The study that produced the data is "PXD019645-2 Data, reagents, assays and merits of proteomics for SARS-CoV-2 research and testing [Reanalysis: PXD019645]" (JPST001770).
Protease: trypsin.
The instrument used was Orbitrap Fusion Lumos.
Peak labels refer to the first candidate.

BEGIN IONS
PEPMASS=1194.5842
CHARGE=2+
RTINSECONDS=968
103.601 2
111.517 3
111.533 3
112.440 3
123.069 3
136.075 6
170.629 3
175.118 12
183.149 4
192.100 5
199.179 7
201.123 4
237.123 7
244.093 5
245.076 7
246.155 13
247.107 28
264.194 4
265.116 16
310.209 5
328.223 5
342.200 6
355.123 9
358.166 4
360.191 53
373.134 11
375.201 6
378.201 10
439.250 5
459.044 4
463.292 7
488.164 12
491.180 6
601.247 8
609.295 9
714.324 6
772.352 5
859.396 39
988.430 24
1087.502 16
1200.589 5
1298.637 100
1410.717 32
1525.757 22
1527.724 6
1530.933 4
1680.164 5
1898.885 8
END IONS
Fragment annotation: {"y1 +R": 175.118, "y2 +A": 246.155, "y3 +E": 375.201, "y5 +SF": 609.295, "y6 +Y": 772.352, "y7 +S": 859.396, "y8 +E": 988.430, "y9 +V": 1087.502, "y10 +L": 1200.589, "y12 +IP": 1410.717, "y13 +D": 1525.757, "b2 +YT": 265.116, "b3 +L": 378.201, "y3-NH3": 358.166, "b2-H2O": 247.107, "b3-H2O": 360.191, "a2": 237.123, "internal QD": 244.093, "internal DE": 245.076, "internal PLV": 310.209, "internal TLI": 328.223, "internal LID": 342.200, "internal DEQ-H2O": 355.123, "internal DEQ": 373.134, "internal DIPL": 439.250, "internal DEQD": 488.164, "imm(Y)": 136.075}
Putative peptide: YTLIDEQDIPLVESYSFEAR
Certainty: secure, 99%
Alternatives: nothing close
Molecular formula: C108H162N24O37
Mass error: +0.2 ppm
Explained intensity: 66%
Bonds covered: 13 of 19
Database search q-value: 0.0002
Observed mass: 2387.154 Da